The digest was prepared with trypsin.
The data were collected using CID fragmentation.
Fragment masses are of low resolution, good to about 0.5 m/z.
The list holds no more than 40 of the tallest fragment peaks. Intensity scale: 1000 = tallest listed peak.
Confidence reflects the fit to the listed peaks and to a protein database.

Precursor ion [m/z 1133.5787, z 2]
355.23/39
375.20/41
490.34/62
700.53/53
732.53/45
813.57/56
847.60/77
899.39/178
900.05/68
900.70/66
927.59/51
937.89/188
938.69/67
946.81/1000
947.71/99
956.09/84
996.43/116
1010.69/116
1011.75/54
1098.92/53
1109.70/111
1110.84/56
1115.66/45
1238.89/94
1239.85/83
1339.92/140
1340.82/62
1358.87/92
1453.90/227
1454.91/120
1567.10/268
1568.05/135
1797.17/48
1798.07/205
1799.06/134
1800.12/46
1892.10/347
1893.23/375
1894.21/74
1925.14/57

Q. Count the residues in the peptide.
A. Its length is 20 residues.

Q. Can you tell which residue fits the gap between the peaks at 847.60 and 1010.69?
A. The gap equals 163.09 and corresponds to tyrosine (Y), which has a residue mass of 163.06.

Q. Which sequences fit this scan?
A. AGFVPDILNTEVYDEIFPVK
Est. probability: 99%
Next best: none in contention

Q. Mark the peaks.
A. 490.34 = y4, 732.53 = y6 +EI, 847.60 = y7 +D, 1010.69 = y8 +Y, 1109.70 = y9 +V, 1339.92 = y11 +TE, 1453.90 = y12 +N, 1567.10 = y13 +L, 1892.10 = y16 +PDI, 946.81 = y16²⁺, 996.43 = y17²⁺ +V, 700.53 = b7, 813.57 = b8 +L, 927.59 = b9 +N, 937.89 = y16-H2O²⁺, 1238.89 = y10 or b12-H2O, 1110.84 = y9+i, 1340.82 = y11+i, 1454.91 = y12+i, 1568.05 = y13+i, 1893.23 = y16+i

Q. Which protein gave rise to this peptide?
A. Cysteine synthase (cysK, P37887), residues 226 to 245.

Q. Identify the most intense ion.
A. m/z 946.81 is due to y16²⁺, that is, the last 16 residues (PDILNTEVYDEIFPVK), charge 2+.